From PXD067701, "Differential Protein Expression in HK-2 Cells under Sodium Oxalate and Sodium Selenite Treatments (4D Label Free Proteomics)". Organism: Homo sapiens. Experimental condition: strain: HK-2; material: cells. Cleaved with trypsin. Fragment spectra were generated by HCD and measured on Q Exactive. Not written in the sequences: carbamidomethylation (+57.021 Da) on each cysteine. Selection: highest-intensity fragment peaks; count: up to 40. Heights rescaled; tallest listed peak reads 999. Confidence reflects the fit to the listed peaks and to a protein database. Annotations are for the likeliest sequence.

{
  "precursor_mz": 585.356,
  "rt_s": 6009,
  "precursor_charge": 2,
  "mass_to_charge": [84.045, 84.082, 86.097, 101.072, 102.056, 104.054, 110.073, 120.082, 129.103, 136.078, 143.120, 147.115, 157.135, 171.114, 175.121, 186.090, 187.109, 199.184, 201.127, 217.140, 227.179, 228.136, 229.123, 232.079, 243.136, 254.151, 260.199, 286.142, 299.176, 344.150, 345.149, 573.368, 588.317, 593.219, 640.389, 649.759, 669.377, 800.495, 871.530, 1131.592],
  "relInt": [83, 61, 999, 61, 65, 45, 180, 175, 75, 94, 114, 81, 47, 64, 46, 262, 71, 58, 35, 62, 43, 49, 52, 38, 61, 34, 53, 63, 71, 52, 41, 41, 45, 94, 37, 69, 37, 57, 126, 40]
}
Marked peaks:
* 147.12 = y1 +K
* 260.20 = y2 +L
* 573.37 = y5 +LAE
* 800.50 = y7 +QV
* 871.53 = y8 +A
* 186.09 = b2 +AN
* 299.18 = b3 +I
* 129.10 = y1-H2O
* 228.14 = int NI
* 243.14 = int EL
* 84.05 = immonium E-H2O
* 84.08 = immonium K-NH3
* 86.10 = immonium L/I
* 101.07 = immonium Q
* 102.06 = immonium E
Leading candidate: ANIAQVLAELK 0.99
Explained intensity: 57% | Neutral mass: 1168.697 Da | Specificity: one end was not made by the enzyme